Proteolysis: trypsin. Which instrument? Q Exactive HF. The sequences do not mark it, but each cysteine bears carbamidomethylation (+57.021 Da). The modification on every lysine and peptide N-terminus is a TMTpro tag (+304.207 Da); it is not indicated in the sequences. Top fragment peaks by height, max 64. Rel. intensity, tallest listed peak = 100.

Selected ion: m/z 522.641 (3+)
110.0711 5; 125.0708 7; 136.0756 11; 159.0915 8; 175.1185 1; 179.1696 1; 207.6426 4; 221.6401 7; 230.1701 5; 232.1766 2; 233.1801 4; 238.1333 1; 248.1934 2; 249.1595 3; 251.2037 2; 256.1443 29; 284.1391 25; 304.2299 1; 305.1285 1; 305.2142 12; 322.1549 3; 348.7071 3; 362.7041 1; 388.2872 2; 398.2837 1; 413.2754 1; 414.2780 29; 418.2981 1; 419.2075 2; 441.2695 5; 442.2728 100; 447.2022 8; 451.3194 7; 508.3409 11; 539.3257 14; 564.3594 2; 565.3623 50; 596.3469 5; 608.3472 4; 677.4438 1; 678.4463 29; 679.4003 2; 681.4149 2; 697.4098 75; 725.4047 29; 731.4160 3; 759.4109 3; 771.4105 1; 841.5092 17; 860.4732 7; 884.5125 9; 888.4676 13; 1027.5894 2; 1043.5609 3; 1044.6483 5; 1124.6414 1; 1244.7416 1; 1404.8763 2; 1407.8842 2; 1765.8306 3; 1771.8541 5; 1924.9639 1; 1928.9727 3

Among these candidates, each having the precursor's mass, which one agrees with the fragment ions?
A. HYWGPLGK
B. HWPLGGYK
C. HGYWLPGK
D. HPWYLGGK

D, HPWYLGGK.

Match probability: 99%
Ions assigned:
451.3194: y1
508.3409: y2
565.3623: y3
678.4463: y4
841.5092: y5
1027.5894: y6
1124.6414: y7
442.2728: b1
221.6401: b1 2+
539.3257: b2
725.4047: b3
888.4676: b4
414.2780: a1
697.4098: a3
860.4732: a4
256.1443: int. PW-CO
284.1391: int. PW
447.2022: int. PWY
110.0711: imm(H)
136.0756: imm(Y)
159.0915: imm(W)
305.2142: tag ion